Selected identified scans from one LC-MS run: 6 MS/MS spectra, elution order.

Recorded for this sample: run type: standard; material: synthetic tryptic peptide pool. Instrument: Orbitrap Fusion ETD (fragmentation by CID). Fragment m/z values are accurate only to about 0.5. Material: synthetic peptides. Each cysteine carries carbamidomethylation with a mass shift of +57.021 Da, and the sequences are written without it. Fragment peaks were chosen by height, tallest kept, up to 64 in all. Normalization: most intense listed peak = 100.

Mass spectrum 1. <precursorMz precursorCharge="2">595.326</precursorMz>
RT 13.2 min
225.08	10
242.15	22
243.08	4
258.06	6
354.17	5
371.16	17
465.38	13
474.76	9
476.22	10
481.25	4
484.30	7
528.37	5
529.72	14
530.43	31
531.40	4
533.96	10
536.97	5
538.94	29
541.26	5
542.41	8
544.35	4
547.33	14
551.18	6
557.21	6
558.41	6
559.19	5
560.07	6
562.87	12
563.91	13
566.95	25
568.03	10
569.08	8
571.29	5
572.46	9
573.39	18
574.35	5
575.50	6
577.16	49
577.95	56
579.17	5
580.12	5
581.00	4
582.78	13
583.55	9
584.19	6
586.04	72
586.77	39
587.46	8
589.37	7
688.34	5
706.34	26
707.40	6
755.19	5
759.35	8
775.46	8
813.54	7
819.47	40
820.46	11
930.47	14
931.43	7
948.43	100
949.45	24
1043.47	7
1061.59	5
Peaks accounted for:
- y8, 948.43
- precursor-H2O 2+, 586.04
- y5, 577.16
- y7, 819.47
- y9 2+, 538.94
- y6, 706.34
- y8 isotope, 949.45
- b2, 242.15
- b3, 371.16
- y9-H2O 2+, 529.72
- y8-H2O, 930.47
- y7 isotope, 820.46
- b2-NH3, 225.08
- y4, 476.22
- y8 2+, 474.76
- b4, 484.30
- b9, 1043.47
- y6 isotope, 707.40
- y2-NH3, 258.06
- b3-NH3, 354.17
- y6-H2O, 688.34
Candidate: IQELETSNKK
Reliability: 0.99
Alternative assignments: none close

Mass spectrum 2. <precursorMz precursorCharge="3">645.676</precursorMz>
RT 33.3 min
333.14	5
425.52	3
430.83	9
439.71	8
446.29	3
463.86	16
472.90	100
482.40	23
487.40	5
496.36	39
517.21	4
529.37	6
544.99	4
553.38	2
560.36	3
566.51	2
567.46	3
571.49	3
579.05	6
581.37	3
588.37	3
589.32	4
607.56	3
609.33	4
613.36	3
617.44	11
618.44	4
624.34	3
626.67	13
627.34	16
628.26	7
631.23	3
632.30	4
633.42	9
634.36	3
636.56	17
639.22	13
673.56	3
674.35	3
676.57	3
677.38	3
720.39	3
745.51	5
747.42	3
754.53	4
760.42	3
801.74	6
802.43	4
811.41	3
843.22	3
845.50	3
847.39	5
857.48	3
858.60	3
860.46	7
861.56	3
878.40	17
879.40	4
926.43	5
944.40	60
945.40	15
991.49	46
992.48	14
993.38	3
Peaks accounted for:
- y9 2+, 472.90
- y9, 944.40
- b9, 991.49
- b9 2+, 496.36
- b8, 878.40
- y9-H2O 2+, 463.86
- y9 isotope, 945.40
- b9 isotope, 992.48
- b8 2+, 439.71
- y8, 847.39
- y3, 333.14
- b8 isotope, 879.40
- y6, 632.30
- y5, 517.21
- y4, 446.29
- y7, 760.42
- b6, 720.39
Candidate: MPLHQISAIPSQDAISAR
Reliability: 0.99
Alternative assignments: none close

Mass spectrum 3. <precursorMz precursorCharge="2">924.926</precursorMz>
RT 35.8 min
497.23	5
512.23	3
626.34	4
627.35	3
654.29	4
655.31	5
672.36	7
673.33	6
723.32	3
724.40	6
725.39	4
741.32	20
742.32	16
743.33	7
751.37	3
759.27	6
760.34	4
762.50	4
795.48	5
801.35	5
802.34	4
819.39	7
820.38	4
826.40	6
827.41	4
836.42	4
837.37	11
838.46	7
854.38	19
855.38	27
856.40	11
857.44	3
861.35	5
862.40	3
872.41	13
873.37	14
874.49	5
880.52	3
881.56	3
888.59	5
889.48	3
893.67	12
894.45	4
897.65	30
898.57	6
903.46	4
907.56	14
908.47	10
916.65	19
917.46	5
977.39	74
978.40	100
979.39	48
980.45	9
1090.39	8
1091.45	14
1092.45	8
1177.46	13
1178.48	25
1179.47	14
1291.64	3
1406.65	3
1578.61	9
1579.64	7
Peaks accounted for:
- y8, 977.39
- b8-NH3, 855.38
- b7-H2O, 741.32
- b8-H2O, 854.38
- y10, 1177.46
- b8, 872.41
- b8-NH3 isotope, 856.40
- y9, 1090.39
- b6, 672.36
- b7, 759.27
- b6-NH3, 655.31
- b6-H2O, 654.29
- y7, 880.52
- y6, 751.37
Candidate: NSIEDISLPECTAM(+15.99)PR
Reliability: 0.90
Alternative assignments: none close

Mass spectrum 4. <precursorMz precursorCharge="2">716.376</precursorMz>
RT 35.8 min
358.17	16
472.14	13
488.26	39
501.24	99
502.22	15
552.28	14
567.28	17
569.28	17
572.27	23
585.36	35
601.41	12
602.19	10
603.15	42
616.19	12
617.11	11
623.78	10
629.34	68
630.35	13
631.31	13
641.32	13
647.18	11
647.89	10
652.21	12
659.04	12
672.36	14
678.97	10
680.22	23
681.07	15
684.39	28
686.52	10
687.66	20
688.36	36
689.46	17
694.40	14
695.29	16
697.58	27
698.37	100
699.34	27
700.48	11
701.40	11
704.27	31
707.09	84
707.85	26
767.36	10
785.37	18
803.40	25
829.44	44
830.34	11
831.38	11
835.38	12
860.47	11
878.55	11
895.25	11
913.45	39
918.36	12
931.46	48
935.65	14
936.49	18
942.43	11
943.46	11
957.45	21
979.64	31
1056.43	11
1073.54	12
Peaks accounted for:
- b7-H2O, 698.37
- y5, 501.24
- precursor-H2O 2+, 707.09
- y7, 629.34
- b10, 931.46
- y9, 829.44
- b6, 603.15
- b10-H2O, 913.45
- b6-H2O, 585.36
- b8, 803.40
- y6, 572.27
- b8-H2O, 785.37
- y5 isotope, 502.22
- y7 isotope, 630.35
- b5-H2O, 472.14
- y9 isotope, 830.34
- b9, 860.47
- y10, 942.43
Candidate: SLSSDILSGAPTAGR
Reliability: 0.90
Alternative assignments: none close

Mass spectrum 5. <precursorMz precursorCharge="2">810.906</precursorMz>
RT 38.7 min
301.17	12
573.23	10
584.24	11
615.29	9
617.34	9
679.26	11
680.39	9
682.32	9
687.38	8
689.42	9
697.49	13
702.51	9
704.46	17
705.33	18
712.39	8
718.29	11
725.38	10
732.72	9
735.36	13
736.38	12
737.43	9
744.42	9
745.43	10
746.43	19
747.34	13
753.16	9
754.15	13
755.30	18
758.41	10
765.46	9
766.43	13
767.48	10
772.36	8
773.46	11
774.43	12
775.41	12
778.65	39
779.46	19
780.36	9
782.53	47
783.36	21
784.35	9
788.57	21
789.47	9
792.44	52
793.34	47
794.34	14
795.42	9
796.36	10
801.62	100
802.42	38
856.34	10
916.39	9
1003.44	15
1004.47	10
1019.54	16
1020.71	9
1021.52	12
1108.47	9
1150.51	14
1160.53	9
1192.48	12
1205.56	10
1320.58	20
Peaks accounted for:
- precursor-H2O 2+, 801.62
- b12, 1320.58
- y6, 705.33
- y13 2+, 704.46
- y9, 1019.54
- y14 2+, 754.15
- y3, 301.17
- b11, 1192.48
- b6-H2O, 584.24
- y11, 1205.56
- b9, 916.39
- y9 isotope, 1020.71
- y6-H2O, 687.38
Candidate: NVMASVNTVFEQPGK
Reliability: 0.99
Alternative assignments: none close

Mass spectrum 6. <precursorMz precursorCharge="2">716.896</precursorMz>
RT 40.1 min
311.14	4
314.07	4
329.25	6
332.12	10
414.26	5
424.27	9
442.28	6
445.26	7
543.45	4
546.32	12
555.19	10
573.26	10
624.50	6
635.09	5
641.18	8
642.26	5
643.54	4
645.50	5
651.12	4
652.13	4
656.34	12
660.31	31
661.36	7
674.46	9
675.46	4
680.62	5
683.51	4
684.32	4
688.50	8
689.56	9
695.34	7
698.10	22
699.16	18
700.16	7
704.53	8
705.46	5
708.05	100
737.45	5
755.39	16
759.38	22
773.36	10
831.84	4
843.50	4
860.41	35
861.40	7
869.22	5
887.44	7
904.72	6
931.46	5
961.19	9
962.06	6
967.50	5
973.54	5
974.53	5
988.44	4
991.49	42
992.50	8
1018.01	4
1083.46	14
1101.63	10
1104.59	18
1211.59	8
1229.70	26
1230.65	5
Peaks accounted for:
- precursor-H2O 2+, 708.05
- y9, 991.49
- y8, 860.41
- y6, 660.31
- b12, 1229.70
- y7, 759.38
- y10, 1104.59
- b8-H2O, 755.39
- b11-H2O, 1083.46
- y5, 546.32
- b7-H2O, 656.34
- b6, 573.26
- b6-H2O, 555.19
- y3, 332.12
- b8, 773.36
- b11, 1101.63
- b7, 674.46
- b5-H2O, 424.27
- y9 isotope, 992.50
- b12-H2O, 1211.59
- y4, 445.26
- y6 isotope, 661.36
- y8 isotope, 861.40
- b9, 887.44
- b4, 329.25
- b5, 442.28
- a5, 414.26
- y9-H2O, 973.54
- b12 isotope, 1230.65
- y8-NH3, 843.50
- y3-H2O, 314.07
- b10, 988.44
- b4-H2O, 311.14
- b7 isotope, 675.46
Candidate: AGSILMTVNTLQGK
Reliability: 0.99
Alternative assignments: none close